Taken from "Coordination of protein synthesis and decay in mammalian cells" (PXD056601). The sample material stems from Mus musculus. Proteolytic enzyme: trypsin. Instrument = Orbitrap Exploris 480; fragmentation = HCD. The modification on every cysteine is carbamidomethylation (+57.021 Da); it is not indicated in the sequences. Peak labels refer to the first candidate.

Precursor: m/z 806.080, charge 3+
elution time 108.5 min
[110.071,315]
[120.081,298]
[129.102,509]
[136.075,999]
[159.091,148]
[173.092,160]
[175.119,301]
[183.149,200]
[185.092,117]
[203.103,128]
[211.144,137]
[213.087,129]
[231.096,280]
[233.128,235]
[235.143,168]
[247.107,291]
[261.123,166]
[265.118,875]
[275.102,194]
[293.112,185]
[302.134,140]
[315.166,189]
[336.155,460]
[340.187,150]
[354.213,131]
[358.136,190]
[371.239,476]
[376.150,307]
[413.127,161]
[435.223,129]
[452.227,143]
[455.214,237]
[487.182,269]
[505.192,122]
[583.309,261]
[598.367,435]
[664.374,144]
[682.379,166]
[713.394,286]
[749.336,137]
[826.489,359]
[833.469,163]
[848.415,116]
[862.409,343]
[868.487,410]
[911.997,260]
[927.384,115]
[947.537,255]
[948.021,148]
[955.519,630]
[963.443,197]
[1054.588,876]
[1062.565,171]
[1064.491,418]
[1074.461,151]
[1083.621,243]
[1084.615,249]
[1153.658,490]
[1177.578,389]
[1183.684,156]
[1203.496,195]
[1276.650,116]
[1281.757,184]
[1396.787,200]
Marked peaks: 175.119 [y(1) +R], 371.239 [y(3) +PV], 598.367 [y(5) +NI], 713.394 [y(6) +D], 955.519 [y(8) +EL], 1054.588 [y(9) +V], 1153.658 [y(10) +V], 1281.757 [y(11) +K], 1396.787 [y(12) +D], 868.487 [y(15)++ +PLE], 911.997 [y(16)++ +S], 1062.565 [y(19)++ +TEA], 293.112 [b(2) +EY], 354.213 [y(3)-NH3], 275.102 [b(2)-H2O], 376.150 [b(3)-H2O], 505.192 [b(4)-H2O], 265.118 [a(2)], 183.149 [int. PL-CO], 185.092 [int. SP], 203.103 [int. TE-CO], 211.144 [int. PL], 213.087 [int. TE-H2O], 231.096 [int. TE], 302.134 [int. TEA], 340.187 [int. PLE], 455.214 [int. PLED], 583.309 [int. PLEDK], 682.379 [int. PLEDKV], 136.075 [immonium Y]
Candidate peptides: {"EYTEASPLEDKVVELDNIPVR": 0.99}
Chemical formula: C106H170N26O38
Intensity explained: 55%
Bond coverage: 12 of 20
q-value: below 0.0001
From protein: Intermembrane lipid transfer protein VPS13A (Vps13a, Q5H8C4)
Protein's organism: Mus musculus
Stretches of unproven order: E1-Y2, T3-A5, P7-E9, E14-L15, N17-I18, P19-V20